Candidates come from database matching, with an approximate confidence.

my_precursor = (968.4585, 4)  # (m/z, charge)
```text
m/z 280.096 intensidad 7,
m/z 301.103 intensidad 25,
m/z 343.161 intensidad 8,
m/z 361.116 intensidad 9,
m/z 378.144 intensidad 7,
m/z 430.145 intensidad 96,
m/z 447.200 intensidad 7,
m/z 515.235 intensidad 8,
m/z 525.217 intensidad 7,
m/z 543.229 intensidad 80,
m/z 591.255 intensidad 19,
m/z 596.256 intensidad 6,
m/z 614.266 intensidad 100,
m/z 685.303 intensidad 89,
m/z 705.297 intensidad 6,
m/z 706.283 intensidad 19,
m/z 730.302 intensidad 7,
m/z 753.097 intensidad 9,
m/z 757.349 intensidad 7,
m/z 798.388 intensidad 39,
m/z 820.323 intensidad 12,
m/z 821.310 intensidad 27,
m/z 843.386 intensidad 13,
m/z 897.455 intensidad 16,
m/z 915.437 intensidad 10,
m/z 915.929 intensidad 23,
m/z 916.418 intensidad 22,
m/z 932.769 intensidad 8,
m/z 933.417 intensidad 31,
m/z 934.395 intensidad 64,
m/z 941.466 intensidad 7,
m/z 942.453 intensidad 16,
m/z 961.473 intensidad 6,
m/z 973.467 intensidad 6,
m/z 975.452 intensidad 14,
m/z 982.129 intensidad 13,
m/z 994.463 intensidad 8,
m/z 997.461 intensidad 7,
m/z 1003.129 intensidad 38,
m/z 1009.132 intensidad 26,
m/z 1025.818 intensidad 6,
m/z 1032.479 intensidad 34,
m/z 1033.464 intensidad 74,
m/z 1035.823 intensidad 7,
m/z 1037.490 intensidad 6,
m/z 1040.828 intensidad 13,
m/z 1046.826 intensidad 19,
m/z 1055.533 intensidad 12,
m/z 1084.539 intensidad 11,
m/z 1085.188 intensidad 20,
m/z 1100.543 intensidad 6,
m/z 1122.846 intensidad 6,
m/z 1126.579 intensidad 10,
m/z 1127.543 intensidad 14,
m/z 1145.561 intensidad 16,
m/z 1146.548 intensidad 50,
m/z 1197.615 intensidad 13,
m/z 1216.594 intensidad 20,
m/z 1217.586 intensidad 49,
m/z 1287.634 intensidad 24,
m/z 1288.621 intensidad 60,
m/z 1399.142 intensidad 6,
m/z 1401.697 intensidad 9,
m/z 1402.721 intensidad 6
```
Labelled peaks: y3 +NNM (378.144); y16++ (975.452); b10 (1100.543); b17++ (961.473); b24+++ (932.769); b26+++ +QT (1009.132); b27+++ +L (1046.826); b28+++ +L (1084.539); b29+++ +E (1127.543); y3-NH3 (361.116)
Call: SIDDLEEKVAHAKEENLSM(+15.99)HQM(+15.99)LDQTLLELNNM
Match confidence: 0.65
Other possibilities: SIDDLEEKVAHAKEENLSM(+15.99)HQMLDQTLLELNNM(+15.99), probability 0.10; SIDDLEEKVAHAKEENLSMHQM(+15.99)LDQTLLELNNM(+15.99), probability 0.10
The site of the modification is ambiguous.

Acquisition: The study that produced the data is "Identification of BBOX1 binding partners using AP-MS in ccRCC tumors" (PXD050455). This one is from Homo sapiens. Recorded for this sample: material: cell-derived xenograft tumor; extract: HA-agarose immunoprecipitate, tryptic digest. Cleavage enzyme: trypsin. Acquisition: HCD on Q Exactive HF.